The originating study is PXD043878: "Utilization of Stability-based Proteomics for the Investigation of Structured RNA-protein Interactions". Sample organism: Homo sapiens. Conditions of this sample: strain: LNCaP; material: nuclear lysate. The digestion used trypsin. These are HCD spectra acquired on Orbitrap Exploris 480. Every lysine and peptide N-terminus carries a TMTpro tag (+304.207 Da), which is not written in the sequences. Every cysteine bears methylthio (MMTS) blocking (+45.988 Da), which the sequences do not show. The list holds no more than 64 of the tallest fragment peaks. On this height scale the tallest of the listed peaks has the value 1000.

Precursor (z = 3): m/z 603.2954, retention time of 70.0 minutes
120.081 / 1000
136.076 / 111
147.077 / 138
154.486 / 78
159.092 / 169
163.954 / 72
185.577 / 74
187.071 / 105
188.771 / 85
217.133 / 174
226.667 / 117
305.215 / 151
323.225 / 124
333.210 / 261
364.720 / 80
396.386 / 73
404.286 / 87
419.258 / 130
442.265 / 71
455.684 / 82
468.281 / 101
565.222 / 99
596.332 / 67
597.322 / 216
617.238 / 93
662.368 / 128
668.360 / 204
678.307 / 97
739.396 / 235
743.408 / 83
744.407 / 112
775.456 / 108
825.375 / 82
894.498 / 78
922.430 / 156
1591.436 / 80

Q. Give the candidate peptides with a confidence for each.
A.
* YEAAFPFLSPCGR (99%)

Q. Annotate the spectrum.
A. {"imm F": 120.081, "b4": 739.396, "b2": 597.322, "b3": 668.360, "y8": 922.430, "whole tag": 305.215, "imm Y": 136.076, "b1": 468.281, "y5": 565.222, "y6": 678.307, "y7": 825.375}

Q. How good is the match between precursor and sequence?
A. -6.3 ppm, based on a calculated m/z of 603.2992.